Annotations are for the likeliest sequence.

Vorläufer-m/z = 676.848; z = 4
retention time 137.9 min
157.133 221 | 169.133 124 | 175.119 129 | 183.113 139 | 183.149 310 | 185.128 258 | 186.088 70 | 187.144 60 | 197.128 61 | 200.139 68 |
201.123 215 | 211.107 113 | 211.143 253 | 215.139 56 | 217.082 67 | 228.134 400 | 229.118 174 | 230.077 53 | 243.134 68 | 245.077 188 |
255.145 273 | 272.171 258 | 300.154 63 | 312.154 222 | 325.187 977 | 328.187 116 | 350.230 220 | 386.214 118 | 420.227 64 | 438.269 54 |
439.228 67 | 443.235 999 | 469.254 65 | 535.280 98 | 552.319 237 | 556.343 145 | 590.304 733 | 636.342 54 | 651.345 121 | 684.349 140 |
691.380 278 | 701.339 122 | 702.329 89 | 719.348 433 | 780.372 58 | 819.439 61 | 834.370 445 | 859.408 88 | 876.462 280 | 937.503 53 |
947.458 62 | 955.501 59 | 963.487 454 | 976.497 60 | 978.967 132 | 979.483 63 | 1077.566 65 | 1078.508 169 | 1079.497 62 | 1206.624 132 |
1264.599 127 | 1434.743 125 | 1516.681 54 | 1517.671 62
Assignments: 169.133 = PV-CO internal; 175.119 = y1; 183.149 = PL-CO internal; 197.128 = PV internal; 200.139 = a2; 201.123 = DL-CO internal; 211.107 = b2-NH3; 211.143 = PL internal; 217.082 = DE-CO internal; 228.134 = b2; 229.118 = DL internal; 245.077 = DE internal; 255.145 = y2-NH3; 272.171 = y2; 312.154 = PVD internal; 325.187 = b3; 328.187 = VDL internal; 386.214 = y3; 438.269 = b4; 439.228 = NPLN internal; 443.235 = y4; 535.280 = b5-NH3; 552.319 = b5; 590.304 = y5; 701.339 = y12 2+; 719.348 = y6; 834.370 = y7; 947.458 = y8; 978.967 = y17 2+; 1078.508 = y9; 1264.599 = y11; 1516.681 = y13
Best match: INPLNPVDLVIDHSVMIDEFGNPR (firm)
PTMs: none
Formula: C120H190N32O37S
Calculated monoisotopic mass: 2703.3690 Da
Backbone bonds with an ion: 17 of 23
Taxon: Ruegeria pomeroyi
Neutral mass: 2703.363 Da
Order not shown by the fragments: I1-N2, P6-V7, D8-I11, S14-V15
Another precursor seems to contribute: LAAEEGILTGISGGASLAAAMK, charge 3, m/z 677.70; its peaks: 185.128 = b2; 420.227 = y4; 691.380 = y7; 819.439 = y9; 876.462 = y10; 955.501 = b10; 963.487 = y11

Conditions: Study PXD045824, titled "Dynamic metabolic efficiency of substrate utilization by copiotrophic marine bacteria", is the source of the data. The study's record names Alteromonas macleodii and Ruegeria pomeroyi DSS-3. Sample conditions: strain: DSS-3; material: cells; medium: acetate. The digest was prepared with trypsin. Tandem mass spectra were obtained on Orbitrap Fusion.